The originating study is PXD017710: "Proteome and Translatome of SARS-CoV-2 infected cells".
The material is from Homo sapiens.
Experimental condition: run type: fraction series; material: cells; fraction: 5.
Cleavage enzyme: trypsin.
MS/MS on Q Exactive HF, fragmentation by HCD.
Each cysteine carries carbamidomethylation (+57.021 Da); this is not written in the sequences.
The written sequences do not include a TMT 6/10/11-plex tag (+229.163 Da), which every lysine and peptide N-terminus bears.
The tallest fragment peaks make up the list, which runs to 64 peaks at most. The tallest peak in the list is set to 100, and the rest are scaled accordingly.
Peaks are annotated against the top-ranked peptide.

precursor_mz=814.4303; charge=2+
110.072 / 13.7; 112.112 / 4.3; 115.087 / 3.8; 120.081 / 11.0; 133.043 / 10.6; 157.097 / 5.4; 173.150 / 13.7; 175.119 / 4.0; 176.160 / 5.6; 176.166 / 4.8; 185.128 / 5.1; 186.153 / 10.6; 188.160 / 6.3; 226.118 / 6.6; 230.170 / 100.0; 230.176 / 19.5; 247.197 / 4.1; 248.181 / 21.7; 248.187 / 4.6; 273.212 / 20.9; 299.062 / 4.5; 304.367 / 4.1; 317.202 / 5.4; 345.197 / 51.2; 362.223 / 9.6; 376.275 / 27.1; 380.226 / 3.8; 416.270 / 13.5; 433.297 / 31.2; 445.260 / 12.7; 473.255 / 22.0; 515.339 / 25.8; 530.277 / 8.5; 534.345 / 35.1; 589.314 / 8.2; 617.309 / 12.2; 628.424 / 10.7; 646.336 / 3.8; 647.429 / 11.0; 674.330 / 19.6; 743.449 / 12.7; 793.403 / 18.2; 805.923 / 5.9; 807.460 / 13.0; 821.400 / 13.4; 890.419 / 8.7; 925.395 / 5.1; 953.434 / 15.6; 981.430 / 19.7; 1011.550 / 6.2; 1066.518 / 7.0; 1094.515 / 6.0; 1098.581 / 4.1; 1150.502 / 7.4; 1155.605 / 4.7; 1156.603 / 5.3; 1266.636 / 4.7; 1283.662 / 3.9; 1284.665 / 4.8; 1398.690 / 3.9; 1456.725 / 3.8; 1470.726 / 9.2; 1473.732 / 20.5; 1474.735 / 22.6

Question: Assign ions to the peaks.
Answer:
* 376.275 = y1 +K
* 433.297 = y2 +G
* 534.345 = y3 +T
* 647.429 = y4 +I
* 807.460 = y5 +C
* 1011.550 = y7 +GF
* 1098.581 = y8 +S
* 1155.605 = y9 +G
* 1283.662 = y10 +Q
* 345.197 = b1 +D
* 473.255 = b2 +Q
* 530.277 = b3 +G
* 617.309 = b4 +S
* 674.330 = b5 +G
* 821.400 = b6 +F
* 981.430 = b7 +C
* 1094.515 = b8 +I
* 416.270 = y2-NH3
* 1266.636 = y10-NH3
* 317.202 = a1
* 445.260 = a2
* 589.314 = a4
* 646.336 = a5
* 793.403 = a6
* 953.434 = a7
* 1066.518 = a8
* 805.923 = precursor-NH3^2
* 120.081 = immonium F
* 133.043 = immonium C(cam)
* 230.170 = tag ion
* 1156.603 = y9 13C
* 1284.665 = y10 13C

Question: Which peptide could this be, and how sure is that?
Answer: DQGSGFCITGK 0.99

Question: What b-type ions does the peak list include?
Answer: b1, b2, b3, b4, b5, b6, b7 and b8.